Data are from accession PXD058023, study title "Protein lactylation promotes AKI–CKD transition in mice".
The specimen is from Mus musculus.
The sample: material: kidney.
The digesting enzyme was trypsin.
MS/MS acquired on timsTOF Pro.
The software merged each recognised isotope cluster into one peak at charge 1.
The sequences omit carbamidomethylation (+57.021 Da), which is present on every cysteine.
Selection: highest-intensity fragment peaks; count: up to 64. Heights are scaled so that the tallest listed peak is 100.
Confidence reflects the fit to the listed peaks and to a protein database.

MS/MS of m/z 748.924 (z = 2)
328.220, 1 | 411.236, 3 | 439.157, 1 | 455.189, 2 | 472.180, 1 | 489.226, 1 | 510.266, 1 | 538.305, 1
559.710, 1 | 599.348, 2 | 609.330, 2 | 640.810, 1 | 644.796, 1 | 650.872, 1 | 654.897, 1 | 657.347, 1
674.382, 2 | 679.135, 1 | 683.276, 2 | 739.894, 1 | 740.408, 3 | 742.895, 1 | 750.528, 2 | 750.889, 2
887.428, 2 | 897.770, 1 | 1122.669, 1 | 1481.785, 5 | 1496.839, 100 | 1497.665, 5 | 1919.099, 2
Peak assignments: y(6) = 674.382, y(11)²⁺ = 654.897, b(5) = 538.305, b(6) = 609.330, b(10) = 1122.669, y(6)-NH3 = 657.347, p-NH3²⁺ = 740.408
Proposed peptides:
1) TSLHVAK[hydroxyisobutyryl]SVLNNK [very low]
2) TSLHVAKSVLNNK[hydroxyisobutyryl] [very low]
These differ only in where the modification sits.